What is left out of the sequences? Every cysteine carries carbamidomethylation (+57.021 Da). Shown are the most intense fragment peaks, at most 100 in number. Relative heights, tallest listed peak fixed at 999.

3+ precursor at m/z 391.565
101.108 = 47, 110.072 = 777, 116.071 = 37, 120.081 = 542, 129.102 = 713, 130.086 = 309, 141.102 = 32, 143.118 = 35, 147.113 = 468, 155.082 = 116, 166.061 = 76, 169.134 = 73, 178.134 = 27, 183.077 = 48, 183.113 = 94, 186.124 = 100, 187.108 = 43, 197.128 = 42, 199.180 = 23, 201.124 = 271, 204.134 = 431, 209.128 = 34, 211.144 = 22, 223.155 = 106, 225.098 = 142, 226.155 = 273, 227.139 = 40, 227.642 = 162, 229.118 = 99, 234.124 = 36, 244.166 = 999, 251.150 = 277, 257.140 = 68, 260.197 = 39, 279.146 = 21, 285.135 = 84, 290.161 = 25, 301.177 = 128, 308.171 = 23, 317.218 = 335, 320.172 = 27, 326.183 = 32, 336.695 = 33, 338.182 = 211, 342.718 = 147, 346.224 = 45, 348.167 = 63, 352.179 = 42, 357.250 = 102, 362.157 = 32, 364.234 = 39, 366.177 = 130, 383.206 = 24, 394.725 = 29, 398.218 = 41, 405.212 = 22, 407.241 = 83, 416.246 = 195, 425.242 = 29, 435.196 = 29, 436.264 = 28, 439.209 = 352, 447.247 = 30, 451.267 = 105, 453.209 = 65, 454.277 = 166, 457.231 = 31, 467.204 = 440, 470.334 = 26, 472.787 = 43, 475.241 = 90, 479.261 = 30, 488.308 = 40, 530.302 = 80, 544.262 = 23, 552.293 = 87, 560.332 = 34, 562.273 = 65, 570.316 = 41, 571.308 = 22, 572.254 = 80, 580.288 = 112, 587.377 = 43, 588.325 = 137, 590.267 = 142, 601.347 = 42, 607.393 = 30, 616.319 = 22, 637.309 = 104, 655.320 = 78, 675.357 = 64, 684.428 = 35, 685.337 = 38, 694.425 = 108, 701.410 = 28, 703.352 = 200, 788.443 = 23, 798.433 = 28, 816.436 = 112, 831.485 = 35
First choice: IDIHSHILPK [near certain]
Elemental formula: C54H89N15O14; Calculated mass: 1171.6713 Da; Share of listed intensity explained: 50%; Organism: Homo sapiens; Precursor neutral mass: 1171.673 Da
Assigned peaks: 101.108 = K immonium, 110.072 = H immonium, 129.102 = y(1)-H2O, 130.086 = y(1)-NH3, 147.113 = y(1), 201.124 = a(2), 226.155 = y(2)-H2O, 227.139 = y(2)-NH3, 229.118 = b(2), 244.166 = y(2), 320.172 = IHS-H2O internal, 338.182 = IHS internal, 352.179 = b(6)++, 357.250 = y(3), 362.157 = HSH internal, 364.234 = HIL internal, 366.177 = DIH internal, 407.241 = y(7)-H2O++, 416.246 = y(7)++, 451.267 = a(4), 453.209 = DIHS internal, 470.334 = y(4), 472.787 = y(8)++, 475.241 = IHSH internal, 479.261 = b(4), 530.302 = y(9)++, 607.393 = y(5), 675.357 = a(6), 685.337 = b(6)-H2O, 694.425 = y(6), 703.352 = b(6), 788.443 = a(7), 798.433 = b(7)-H2O, 816.436 = b(7), 831.485 = y(7)

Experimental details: Biological source: Homo sapiens. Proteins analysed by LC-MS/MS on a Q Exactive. The sample was digested using trypsin. Peptide fragmentation: HCD.